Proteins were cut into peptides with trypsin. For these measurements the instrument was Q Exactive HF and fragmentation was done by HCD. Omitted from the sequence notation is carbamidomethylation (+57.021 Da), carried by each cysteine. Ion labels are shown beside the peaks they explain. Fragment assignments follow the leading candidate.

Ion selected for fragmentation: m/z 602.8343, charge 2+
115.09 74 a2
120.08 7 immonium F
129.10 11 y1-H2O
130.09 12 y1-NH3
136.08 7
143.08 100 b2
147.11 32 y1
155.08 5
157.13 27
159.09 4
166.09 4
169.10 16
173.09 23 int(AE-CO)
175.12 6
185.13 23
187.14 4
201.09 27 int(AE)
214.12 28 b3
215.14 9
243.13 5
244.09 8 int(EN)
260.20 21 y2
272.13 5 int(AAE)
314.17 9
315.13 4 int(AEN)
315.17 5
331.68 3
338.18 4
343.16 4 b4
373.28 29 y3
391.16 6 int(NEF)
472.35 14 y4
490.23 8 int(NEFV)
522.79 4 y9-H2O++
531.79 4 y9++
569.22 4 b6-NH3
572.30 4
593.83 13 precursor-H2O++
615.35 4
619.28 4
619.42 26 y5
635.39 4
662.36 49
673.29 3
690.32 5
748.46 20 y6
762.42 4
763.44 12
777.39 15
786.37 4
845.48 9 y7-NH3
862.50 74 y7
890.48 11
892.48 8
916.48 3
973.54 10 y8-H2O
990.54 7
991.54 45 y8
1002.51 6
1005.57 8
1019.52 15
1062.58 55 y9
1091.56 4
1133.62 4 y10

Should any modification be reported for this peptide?
None.

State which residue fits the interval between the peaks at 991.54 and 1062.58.
For a gap of 71.04, the match is alanine (A), with residue mass 71.04.

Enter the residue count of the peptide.
It has 11 residues.

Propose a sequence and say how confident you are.
1. AAAENEFVLLK 99%

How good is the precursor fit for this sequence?
Theoretical m/z = 602.8322, thus error = +3.4 ppm.